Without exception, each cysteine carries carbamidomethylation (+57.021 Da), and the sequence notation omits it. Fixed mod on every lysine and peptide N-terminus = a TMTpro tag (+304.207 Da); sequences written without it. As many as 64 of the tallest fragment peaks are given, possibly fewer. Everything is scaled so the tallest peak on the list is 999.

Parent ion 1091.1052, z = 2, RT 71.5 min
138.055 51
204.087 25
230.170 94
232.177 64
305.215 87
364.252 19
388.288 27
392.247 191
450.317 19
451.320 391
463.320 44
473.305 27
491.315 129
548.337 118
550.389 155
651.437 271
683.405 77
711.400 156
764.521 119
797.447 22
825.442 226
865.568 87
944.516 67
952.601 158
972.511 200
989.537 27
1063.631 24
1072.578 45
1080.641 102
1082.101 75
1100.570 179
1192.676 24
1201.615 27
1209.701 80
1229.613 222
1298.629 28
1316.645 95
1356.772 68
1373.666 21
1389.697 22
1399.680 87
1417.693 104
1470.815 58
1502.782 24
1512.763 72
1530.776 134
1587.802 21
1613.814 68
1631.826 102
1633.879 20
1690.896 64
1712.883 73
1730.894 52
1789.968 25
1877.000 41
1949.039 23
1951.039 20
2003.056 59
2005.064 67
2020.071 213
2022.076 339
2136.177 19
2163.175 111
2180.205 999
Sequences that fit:
1. SVGYNFQESTLTVK, probability 0.99
Formula: C86[13C]14H159N19[15N]4O30 | Calculated mass: 2180.1974 Da | Error: -0.7 ppm | Share of listed intensity explained: 65% | Source protein: Synaptotagmin-7 (Syt7, Q62747) | Residues: 142-155 | Species: Rattus norvegicus | Precursor neutral mass: 2180.196 Da | Peptide ends: one end was not made by the enzyme | Order not fixed by the main ion series: none
Marked peaks: 451.320 [y1]; 550.389 [y2]; 651.437 [y3]; 764.521 [y4]; 865.568 [y5]; 952.601 [y6]; 1209.701 [y8]; 1356.772 [y9]; 1470.815 [y10]; 1633.879 [y11]; 1690.896 [y12]; 1789.968 [y13]; 392.247 [b1]; 491.315 [b2]; 548.337 [b3]; 711.400 [b4]; 825.442 [b5]; 972.511 [b6]; 1100.570 [b7]; 1229.613 [b8]; 1316.645 [b9]; 1417.693 [b10]; 1530.776 [b11]; 1631.826 [b12]; 1730.894 [b13]; 1063.631 [y7-H2O]; 1192.676 [y8-NH3]; 473.305 [b2-H2O]; 1298.629 [b9-H2O]; 1399.680 [b10-H2O]; 1512.763 [b11-H2O]; 1613.814 [b12-H2O]; 1712.883 [b13-H2O]; 364.252 [a1]; 463.320 [a2]; 683.405 [a4]; 797.447 [a5]; 944.516 [a6]; 1072.578 [a7]; 1201.615 [a8]; 1389.697 [a10]; 1502.782 [a11]; 1082.101 [precursor-H2O 2+]; 305.215 [cleaved tag]

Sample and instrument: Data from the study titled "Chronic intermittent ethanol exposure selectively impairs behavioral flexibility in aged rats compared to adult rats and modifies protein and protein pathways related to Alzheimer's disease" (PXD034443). Organism: Rattus norvegicus. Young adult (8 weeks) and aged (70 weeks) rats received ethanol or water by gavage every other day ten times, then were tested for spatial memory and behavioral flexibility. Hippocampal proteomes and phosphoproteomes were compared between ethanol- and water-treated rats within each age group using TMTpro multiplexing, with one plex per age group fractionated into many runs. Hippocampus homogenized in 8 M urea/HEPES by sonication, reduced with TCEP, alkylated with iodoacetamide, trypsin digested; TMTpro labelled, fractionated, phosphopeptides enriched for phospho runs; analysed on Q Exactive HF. The sample: material: hippocampus; time: aged (70 weeks old at start); tmt mix: ethanol gavage and water gavage rats; fraction: 7. Proteins were digested with trypsin. These spectra were measured on Q Exactive HF.